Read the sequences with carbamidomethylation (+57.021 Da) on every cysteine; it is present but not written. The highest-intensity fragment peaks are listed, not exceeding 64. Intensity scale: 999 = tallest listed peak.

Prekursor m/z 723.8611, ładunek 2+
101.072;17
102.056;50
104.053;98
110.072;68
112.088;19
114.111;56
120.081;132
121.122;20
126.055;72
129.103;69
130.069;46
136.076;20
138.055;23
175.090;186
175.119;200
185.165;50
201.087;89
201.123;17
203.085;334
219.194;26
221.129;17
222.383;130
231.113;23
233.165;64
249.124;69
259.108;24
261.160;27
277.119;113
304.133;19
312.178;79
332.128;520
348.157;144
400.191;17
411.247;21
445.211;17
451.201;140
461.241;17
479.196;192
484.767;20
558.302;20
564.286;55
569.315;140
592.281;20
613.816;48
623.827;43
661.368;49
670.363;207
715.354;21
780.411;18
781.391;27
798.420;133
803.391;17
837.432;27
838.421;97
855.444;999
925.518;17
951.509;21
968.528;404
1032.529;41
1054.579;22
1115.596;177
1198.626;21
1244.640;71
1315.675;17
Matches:
1. MAEFIGQTGTVHR: firm
Mods: none | Formula: C62H99N19O19S | Share of listed intensity explained: 87% | Backbone bonds with an ion: 11 of 12 | Protein's organism: Homo sapiens | Residues whose order the peaks leave open: G9-T10
Peak labels:
101.072;17 = imm(Q)
102.056;50 = imm(E)
104.053;98 = imm(M)
110.072;68 = imm(H)
112.088;19 = imm(R-NH3)
114.111;56 = ?
120.081;132 = imm(F)
121.122;20 = ?
126.055;72 = ?
129.103;69 = ?
130.069;46 = ?
136.076;20 = ?
138.055;23 = ?
175.090;186 = a2
175.119;200 = y1
185.165;50 = ?
201.087;89 = int. AE
201.123;17 = int. TV
203.085;334 = b2
219.194;26 = ?
221.129;17 = ?
222.383;130 = ?
231.113;23 = ?
233.165;64 = int. FI-CO
249.124;69 = int. EF-CO
259.108;24 = int. EF-H2O
261.160;27 = int. FI
277.119;113 = int. EF
304.133;19 = a3
312.178;79 = y2
332.128;520 = b3
348.157;144 = int. AEF
400.191;17 = ?
411.247;21 = y3
445.211;17 = ?
451.201;140 = a4
461.241;17 = int. AEFI
479.196;192 = b4
484.767;20 = y9++
558.302;20 = y10++
564.286;55 = a5
569.315;140 = y5
592.281;20 = b5
613.816;48 = y11-H2O++
623.827;43 = ?
661.368;49 = ?
670.363;207 = y6
715.354;21 = prec-NH3++
780.411;18 = y7-H2O
781.391;27 = y7-NH3
798.420;133 = y7
803.391;17 = ?
837.432;27 = y8-H2O
838.421;97 = y8-NH3
855.444;999 = y8
925.518;17 = ?
951.509;21 = y9-NH3
968.528;404 = y9
1032.529;41 = ?
1054.579;22 = ?
1115.596;177 = y10
1198.626;21 = ?
1244.640;71 = y11
1315.675;17 = y12

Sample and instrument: organism=Homo sapiens. Digestion of the proteins employed trypsin. Fragmentation technique: HCD.